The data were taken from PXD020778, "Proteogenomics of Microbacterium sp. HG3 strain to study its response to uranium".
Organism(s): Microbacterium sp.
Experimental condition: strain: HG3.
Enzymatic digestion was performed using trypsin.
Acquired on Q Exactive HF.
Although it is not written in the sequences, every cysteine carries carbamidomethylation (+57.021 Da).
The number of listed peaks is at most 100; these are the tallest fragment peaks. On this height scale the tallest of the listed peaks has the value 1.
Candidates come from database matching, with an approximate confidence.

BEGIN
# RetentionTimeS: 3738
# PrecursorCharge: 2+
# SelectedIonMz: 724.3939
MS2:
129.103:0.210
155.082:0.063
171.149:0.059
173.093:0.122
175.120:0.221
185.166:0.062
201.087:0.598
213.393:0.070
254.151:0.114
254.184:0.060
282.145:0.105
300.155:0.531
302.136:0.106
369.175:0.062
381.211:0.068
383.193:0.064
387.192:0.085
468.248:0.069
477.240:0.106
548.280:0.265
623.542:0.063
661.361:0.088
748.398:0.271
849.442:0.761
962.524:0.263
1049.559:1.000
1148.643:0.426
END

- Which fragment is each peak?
  a2 173.093; y1 175.120; b2 201.087; b3-H2O 282.145; b3 300.155; b4-H2O 381.211; b5-H2O 468.248; y5 477.240; y6 548.280; y7 661.361; y8 748.398; y9 849.442; y10 962.524; y11 1049.559; y12 1148.643

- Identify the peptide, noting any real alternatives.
  EAVVSITSLAASSGR 0.99

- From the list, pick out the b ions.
  b2 and b3.

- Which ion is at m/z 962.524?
  m/z 962.524 is due to y10, that is, the last 10 residues (ITSLAASSGR), charge 1+.

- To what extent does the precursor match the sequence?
  +3.7 ppm, based on a calculated m/z of 724.3912.